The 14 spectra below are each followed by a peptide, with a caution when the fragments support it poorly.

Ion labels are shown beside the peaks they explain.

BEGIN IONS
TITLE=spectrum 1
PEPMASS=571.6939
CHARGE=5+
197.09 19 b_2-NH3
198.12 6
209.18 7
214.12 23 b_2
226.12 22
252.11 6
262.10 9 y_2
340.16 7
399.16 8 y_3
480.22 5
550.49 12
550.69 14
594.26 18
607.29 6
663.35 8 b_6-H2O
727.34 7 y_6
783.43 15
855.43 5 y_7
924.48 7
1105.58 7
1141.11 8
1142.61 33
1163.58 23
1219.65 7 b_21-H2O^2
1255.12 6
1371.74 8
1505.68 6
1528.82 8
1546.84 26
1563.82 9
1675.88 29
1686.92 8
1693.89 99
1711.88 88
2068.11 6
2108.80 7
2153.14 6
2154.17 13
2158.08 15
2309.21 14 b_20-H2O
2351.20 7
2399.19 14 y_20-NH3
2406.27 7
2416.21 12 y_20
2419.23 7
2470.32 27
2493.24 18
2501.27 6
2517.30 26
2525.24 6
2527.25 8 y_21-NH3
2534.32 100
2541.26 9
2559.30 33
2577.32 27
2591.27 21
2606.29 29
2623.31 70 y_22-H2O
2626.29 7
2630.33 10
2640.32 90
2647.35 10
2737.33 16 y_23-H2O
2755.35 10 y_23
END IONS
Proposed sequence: VNPQNKAARLQISM(+31.99)C(+57.02)QKKAKEHNE
Certainty: very low, 35%
Alternative assignments: something unlisted [moderate, 65%]

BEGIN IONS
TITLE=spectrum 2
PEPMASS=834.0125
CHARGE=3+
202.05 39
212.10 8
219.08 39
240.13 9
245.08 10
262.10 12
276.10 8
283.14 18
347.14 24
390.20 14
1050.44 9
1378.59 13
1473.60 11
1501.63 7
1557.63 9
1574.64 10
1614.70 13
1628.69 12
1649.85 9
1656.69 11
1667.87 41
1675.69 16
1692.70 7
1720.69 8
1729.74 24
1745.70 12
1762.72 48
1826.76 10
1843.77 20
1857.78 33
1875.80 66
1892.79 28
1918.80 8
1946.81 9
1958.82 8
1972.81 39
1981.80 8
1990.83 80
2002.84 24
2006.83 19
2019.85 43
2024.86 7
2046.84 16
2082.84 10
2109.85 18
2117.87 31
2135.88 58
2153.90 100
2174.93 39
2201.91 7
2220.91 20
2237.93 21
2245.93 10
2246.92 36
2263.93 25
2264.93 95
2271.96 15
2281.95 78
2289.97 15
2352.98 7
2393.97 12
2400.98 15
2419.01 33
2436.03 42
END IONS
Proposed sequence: no reliable match

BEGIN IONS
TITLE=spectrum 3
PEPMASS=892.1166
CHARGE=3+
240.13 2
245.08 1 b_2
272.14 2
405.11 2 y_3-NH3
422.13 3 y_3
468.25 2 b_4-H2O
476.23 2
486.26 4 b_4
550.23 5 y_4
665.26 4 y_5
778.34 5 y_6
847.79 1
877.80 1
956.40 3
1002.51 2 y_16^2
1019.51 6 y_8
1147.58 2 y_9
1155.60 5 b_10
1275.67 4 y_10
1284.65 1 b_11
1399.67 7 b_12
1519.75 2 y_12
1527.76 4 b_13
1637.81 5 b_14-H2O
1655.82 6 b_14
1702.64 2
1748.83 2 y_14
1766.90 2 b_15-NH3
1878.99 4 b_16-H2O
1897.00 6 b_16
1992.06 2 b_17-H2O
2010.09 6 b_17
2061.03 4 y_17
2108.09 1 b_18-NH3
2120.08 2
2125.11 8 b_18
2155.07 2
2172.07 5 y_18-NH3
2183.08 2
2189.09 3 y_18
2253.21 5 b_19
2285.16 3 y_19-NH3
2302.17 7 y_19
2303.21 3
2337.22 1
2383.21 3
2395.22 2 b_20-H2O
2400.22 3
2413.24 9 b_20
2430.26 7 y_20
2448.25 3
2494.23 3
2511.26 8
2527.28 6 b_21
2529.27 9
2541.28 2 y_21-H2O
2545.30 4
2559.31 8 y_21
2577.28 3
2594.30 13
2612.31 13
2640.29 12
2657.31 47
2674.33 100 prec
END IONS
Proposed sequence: DEKLQGK(+14.02)INDEDKQKILDKC(+57.02)NE
Certainty: moderate, 80%
Alternative assignments: DEKLQGKIND(+14.02)EDKQKILDKC(+57.02)NE [very low, 5%]; something unlisted [very low, 15%]
Positional isomers that this scan does not fully resolve.

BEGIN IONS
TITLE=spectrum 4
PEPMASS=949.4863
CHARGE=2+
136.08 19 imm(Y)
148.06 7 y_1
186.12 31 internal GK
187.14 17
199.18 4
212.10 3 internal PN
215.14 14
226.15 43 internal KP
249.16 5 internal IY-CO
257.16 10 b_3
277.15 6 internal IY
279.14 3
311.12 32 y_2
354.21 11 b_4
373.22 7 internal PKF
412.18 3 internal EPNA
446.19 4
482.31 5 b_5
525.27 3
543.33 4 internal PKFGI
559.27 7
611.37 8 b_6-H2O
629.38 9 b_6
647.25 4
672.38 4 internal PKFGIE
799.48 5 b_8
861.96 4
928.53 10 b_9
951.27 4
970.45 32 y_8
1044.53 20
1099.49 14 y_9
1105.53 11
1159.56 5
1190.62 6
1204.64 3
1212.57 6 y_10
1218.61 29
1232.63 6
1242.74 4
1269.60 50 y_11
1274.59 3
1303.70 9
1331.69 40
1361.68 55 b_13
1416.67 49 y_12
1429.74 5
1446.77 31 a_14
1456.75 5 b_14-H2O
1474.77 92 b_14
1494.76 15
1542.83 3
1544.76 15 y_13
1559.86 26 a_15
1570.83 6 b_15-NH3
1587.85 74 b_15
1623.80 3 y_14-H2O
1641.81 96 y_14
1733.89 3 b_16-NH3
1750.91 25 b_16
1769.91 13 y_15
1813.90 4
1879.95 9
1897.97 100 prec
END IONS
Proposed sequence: AGKPKFGIEPNAELIYE and a sodium ion in place of a proton (+21.982 Da), position not fixed by the fragments
Certainty: high, 90%
Alternative assignments: nothing close

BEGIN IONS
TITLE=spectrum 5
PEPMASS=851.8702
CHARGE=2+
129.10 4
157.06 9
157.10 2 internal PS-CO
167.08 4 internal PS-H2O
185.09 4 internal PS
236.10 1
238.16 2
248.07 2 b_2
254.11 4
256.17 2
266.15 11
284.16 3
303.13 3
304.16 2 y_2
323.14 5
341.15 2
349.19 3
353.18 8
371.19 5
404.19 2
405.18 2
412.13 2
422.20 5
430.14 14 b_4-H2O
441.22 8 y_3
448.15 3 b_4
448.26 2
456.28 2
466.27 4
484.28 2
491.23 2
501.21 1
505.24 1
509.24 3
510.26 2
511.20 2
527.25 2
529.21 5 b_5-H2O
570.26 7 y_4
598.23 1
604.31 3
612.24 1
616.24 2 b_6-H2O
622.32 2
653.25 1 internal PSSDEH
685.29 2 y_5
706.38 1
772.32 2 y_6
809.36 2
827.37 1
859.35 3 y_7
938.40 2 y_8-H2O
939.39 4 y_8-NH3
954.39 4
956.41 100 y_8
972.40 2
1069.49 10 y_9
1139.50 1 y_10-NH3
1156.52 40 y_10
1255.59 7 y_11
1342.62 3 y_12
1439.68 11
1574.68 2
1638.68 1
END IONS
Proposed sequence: SC(+57.02)P(+15.99)SVSIPSSDEHRE
Certainty: moderate, 70%
Alternative assignments: something unlisted [very low, 30%]

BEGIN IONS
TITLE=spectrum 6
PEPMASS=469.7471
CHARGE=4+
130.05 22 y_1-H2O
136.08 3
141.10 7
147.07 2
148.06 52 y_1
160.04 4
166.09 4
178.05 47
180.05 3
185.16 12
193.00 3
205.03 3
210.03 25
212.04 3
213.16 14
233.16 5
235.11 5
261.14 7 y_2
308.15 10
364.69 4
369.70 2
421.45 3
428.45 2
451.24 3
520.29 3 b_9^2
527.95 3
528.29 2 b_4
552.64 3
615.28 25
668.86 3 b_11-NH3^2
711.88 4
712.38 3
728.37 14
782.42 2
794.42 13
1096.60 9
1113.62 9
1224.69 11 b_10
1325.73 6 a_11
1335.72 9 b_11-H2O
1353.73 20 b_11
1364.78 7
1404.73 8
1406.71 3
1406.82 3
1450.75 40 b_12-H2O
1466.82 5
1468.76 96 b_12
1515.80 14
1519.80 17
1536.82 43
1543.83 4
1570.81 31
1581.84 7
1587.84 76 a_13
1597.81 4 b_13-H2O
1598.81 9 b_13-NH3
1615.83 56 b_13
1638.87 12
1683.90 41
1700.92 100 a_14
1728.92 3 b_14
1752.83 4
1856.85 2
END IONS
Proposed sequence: KDRQNRLGAK(+57.02)EDFLE
Certainty: low, 50%
Alternative assignments: K(+57.02)DRQNRLGAKEDFLE [very low, 15%]; something unlisted [very low, 35%]
Positional isomers that this scan does not fully resolve.

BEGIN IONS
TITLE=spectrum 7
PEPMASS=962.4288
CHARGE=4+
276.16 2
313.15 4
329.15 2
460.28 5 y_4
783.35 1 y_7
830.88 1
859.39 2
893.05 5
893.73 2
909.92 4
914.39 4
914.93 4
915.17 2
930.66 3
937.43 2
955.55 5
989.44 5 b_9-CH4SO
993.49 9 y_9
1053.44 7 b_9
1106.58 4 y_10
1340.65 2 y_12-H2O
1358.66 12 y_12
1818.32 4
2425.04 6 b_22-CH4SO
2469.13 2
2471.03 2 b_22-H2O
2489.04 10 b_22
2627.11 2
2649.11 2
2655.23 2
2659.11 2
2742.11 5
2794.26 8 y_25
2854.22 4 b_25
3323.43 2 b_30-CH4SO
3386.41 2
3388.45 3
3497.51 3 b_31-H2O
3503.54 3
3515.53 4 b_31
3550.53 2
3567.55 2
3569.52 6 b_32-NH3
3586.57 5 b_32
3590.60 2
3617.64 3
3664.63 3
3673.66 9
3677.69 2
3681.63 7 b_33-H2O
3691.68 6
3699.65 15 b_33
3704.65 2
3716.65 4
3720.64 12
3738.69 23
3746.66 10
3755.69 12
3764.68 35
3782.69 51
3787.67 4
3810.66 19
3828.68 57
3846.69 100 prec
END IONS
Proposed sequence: GRC(+57.02)GGRM(+15.99)FDC(+57.02)RDVAFTVGEGEDHDIPIGIDKALE + a calcium ion in place of two protons (+37.947 Da) (site open)
Certainty: low, 40%
Alternative assignments: something unlisted [low, 60%]

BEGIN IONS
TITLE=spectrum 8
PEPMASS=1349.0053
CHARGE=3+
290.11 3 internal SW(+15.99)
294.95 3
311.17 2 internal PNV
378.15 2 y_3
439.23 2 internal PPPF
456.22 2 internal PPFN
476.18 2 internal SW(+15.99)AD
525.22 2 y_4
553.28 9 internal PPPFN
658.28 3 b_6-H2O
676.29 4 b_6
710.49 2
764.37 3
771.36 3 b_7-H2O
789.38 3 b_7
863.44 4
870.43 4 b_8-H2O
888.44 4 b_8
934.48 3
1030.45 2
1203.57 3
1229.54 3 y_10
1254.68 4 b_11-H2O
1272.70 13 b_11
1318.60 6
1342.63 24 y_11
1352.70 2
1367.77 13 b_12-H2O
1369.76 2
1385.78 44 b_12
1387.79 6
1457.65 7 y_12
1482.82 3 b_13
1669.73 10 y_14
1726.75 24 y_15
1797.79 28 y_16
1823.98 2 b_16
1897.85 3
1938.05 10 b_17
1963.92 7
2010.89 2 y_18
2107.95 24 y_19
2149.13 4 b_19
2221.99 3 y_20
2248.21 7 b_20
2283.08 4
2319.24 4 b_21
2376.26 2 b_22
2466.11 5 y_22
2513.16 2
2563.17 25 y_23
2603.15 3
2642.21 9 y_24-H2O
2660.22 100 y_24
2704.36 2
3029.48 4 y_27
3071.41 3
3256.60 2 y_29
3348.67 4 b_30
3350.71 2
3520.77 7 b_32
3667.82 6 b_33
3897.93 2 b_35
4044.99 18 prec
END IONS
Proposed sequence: SLSW(+15.99)ADLVQKKIPPPFNPNVAGPDDIRNFDTAFTEE
Certainty: low, 40%
Alternative assignments: something unlisted [low, 60%]

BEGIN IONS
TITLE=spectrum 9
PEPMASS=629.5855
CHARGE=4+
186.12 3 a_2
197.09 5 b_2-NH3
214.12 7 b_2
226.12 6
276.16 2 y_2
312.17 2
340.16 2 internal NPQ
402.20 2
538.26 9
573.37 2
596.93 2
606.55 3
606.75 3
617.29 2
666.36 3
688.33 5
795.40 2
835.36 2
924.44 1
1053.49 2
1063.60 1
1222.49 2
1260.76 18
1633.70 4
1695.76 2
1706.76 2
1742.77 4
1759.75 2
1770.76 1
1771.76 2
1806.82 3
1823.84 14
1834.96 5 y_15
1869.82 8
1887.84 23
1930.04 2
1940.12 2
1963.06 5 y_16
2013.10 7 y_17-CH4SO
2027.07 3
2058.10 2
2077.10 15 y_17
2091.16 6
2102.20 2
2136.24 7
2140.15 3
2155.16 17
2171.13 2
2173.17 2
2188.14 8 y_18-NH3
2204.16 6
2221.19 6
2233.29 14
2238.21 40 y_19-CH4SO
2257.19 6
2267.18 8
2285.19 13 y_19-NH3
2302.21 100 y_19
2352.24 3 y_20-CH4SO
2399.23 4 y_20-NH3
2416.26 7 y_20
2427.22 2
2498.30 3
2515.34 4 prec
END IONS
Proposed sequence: VNPQNKAARLQISM(+15.99)C(+57.02)QK(+57.02)KAKE
Certainty: very low, 15%
Alternative assignments: VNPQNKAARLQISM(+15.99)C(+57.02)QKK(+57.02)AKE [very low, 15%]; something unlisted [moderate, 70%]
Positional isomers that this scan does not fully resolve.

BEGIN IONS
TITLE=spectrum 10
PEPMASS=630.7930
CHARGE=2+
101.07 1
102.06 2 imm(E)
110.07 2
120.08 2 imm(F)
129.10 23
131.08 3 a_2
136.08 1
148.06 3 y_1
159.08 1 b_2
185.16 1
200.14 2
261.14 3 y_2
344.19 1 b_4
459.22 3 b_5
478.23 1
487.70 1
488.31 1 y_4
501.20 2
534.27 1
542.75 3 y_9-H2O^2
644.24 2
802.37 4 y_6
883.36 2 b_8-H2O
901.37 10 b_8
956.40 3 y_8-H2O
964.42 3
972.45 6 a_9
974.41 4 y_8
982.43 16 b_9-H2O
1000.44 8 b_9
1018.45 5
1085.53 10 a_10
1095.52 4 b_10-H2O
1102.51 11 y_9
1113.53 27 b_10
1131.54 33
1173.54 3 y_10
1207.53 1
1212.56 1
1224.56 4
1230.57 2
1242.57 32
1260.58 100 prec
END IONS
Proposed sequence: SAKGDFEKVLE, carrying a calcium ion in place of two protons (+37.947 Da) at an undetermined site
Certainty: high, 90%
Alternative assignments: nothing close

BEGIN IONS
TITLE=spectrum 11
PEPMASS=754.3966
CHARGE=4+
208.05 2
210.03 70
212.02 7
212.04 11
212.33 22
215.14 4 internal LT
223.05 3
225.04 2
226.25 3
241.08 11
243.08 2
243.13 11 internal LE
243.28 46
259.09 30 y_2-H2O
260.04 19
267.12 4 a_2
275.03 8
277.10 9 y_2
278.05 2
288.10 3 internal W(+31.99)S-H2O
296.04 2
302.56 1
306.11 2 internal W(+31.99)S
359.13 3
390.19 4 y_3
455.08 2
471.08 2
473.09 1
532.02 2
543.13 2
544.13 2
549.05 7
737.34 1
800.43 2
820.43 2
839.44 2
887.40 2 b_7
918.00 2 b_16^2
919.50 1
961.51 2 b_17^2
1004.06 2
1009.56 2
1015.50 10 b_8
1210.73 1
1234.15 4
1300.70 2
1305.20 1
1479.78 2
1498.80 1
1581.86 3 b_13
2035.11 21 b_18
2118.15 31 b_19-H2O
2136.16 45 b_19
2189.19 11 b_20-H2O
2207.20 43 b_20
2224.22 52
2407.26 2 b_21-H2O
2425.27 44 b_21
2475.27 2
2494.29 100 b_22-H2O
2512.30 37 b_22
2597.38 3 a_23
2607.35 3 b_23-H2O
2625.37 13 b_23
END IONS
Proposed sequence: MYDNILHKPLSLRPGVSLTAW(+31.99)SILEE
Certainty: low, 40%
Alternative assignments: something unlisted [low, 60%]

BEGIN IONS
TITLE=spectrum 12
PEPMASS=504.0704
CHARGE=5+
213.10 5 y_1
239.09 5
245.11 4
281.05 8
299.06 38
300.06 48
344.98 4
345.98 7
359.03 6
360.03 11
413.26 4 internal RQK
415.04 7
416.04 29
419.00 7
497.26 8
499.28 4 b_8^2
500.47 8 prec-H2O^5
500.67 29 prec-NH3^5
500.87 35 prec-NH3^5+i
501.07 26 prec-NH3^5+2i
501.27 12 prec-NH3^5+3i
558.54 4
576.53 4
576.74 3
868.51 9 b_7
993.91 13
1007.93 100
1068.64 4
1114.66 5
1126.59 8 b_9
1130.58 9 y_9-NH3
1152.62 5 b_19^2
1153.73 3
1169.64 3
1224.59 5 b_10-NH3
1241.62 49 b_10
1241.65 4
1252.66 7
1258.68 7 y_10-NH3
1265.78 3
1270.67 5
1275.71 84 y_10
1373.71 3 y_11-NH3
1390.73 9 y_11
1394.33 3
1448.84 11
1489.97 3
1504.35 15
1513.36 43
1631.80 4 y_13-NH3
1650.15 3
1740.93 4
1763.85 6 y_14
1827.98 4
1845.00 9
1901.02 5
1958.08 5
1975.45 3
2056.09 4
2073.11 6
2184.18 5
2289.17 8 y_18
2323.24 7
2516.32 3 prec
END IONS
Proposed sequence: ARIRQKDEEDKARFRGIFSH(+57.02)
Certainty: low, 40%
Alternative assignments: something unlisted [low, 60%]

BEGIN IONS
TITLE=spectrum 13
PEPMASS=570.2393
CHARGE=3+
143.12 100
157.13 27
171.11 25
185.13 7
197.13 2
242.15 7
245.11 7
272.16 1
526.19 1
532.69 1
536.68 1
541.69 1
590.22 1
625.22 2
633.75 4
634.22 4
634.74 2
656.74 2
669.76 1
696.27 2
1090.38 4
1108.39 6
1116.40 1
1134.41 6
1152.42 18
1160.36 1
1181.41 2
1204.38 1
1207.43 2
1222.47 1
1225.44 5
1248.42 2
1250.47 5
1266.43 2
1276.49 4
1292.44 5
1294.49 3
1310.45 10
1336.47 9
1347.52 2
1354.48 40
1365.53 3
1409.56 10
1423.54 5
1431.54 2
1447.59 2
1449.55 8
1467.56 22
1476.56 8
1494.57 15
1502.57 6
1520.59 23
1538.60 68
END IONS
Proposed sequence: no confident match

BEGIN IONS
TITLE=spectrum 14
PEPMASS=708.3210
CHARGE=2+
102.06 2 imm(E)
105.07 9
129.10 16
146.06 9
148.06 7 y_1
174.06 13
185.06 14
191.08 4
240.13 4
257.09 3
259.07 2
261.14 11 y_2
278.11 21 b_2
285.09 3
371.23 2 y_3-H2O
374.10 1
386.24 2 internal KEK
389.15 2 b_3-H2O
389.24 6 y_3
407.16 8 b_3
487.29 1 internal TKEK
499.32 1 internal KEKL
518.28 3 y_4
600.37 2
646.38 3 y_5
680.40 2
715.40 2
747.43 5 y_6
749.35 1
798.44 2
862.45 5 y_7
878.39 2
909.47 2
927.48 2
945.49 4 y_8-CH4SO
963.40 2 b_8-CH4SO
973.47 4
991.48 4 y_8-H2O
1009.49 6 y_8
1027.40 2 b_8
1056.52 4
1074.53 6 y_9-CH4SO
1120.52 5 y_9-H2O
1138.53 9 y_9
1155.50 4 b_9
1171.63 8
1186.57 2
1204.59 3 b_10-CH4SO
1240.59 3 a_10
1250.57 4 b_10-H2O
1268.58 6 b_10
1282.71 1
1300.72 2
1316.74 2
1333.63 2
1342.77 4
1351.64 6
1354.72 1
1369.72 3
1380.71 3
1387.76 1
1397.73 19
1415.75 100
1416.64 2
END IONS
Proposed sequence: SW(+3.99)EM(+15.99)DTKEKLE
Certainty: high, 90%
Alternative assignments: nothing close

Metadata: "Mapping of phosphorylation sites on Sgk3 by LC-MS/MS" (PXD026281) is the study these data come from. The material is from Homo sapiens. Affinity- and ion-exchange-purified Sgk3 was reduced, alkylated with iodoacetamide, digested with GluC in urea/ammonium bicarbonate, and desalted on C18 stagetips. Nano-LC on a C18 column with a 60 min gradient, then data-dependent HCD on a Q Exactive HF or HF-X. Proteins were proteolysed with Glu-C. The software merged each recognised isotope cluster into one peak at charge 1.